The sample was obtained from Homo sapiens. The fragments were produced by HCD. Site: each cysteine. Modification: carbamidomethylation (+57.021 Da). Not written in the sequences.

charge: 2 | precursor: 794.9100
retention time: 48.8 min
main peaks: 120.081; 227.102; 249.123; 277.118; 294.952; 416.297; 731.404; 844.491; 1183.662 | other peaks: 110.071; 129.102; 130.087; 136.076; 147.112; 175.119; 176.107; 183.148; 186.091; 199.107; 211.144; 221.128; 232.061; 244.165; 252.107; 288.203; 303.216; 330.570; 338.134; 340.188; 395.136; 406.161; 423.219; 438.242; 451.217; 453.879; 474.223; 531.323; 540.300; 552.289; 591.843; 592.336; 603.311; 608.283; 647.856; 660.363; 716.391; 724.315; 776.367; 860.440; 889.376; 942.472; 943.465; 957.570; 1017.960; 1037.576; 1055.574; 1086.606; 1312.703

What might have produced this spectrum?
  FEEPELLAQ(+0.98)DIRK [probable, 90%]

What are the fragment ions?
y1 = 147.112, y2 = 303.216, y3 = 416.297, y4 = 531.323, y5 = 660.363, y6 = 731.404, y7 = 844.491, y8 = 957.570, y9 = 1086.606, y10 = 1183.662, y10^2+ = 592.336, y11 = 1312.703, b2 = 277.118, b3 = 406.161, y1-18 = 129.102, y1-17 = 130.087, y11-18^2+ = 647.856, a2 = 249.123, internal EP-28 = 199.107, internal EP = 227.102, internal PEL = 340.188, F immonium = 120.081

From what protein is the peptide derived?
Epoxide hydrolase 1 (EPHX1, P07099), residues 435 to 447.

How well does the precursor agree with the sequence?
The m/z calculates to 794.9145, so the error is -5.7 ppm.

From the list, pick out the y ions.
y1, y2, y3, y4, y5, y6, y7, y8, y9, y10 and y11.

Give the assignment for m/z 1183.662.
m/z 1183.662 is identified as y10, representing the last 10 residues (PELLAQDIRK), charge 1+.